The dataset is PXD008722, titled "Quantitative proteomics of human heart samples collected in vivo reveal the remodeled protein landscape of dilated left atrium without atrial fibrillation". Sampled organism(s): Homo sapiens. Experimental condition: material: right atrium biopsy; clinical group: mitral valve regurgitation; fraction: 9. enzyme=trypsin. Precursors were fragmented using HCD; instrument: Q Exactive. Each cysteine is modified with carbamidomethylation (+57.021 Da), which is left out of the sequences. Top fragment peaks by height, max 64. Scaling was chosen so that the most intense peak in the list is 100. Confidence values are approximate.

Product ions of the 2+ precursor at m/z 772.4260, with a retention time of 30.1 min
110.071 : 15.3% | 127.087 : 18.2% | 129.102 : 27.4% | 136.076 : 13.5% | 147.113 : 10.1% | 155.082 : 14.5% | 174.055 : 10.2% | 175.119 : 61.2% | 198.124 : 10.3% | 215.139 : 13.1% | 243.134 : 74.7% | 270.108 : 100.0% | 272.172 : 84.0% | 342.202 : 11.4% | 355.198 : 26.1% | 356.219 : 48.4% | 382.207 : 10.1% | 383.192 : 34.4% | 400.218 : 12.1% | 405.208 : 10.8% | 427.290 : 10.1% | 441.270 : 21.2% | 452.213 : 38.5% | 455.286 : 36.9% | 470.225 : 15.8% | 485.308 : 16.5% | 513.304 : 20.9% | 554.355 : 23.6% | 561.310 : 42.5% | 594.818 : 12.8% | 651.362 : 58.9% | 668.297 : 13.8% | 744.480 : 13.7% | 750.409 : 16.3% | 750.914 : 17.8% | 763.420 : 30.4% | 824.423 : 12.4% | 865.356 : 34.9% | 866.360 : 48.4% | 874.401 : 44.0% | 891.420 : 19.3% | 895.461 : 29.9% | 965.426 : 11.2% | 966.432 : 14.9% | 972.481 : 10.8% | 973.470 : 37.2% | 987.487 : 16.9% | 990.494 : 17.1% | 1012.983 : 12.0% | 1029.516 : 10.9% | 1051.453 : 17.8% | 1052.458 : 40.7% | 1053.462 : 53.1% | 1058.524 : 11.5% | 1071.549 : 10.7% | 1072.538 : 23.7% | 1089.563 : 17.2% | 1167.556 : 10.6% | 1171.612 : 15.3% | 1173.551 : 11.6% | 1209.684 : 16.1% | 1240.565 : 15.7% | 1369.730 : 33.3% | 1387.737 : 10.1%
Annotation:
y1 175.119
y3 405.208
y4 561.310
y8 891.420
y9 990.494
y10 1089.563
y11^2+ 594.818
y12^2+ 651.362
b2 243.134
b3 356.219
b4 455.286
b5 554.355
b13 1369.730
y8-NH3 874.401
y9-H2O 972.481
y9-NH3 973.470
y10-H2O 1071.549
y10-NH3 1072.538
y11-NH3 1171.612
a2 215.139
a4 427.290
precursor-H2O^2+ 763.420
EIV internal 342.202
EIVV internal 441.270
Peptide call: IEIVVVGTGDRTER (very high)
Chemical formula: C65H114N20O23
Calculated mass: 1542.8366 Da
Error: +0.6 ppm
Intensity explained: 43%
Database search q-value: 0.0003
Protein: NADH dehydrogenase [ubiquinone] 1 alpha subcomplex assembly factor 3 (NDUFAF3, Q9BU61)
Protein positions: 112-125
Residues whose order the peaks leave open: I1-E2, G7-D10, T12-E13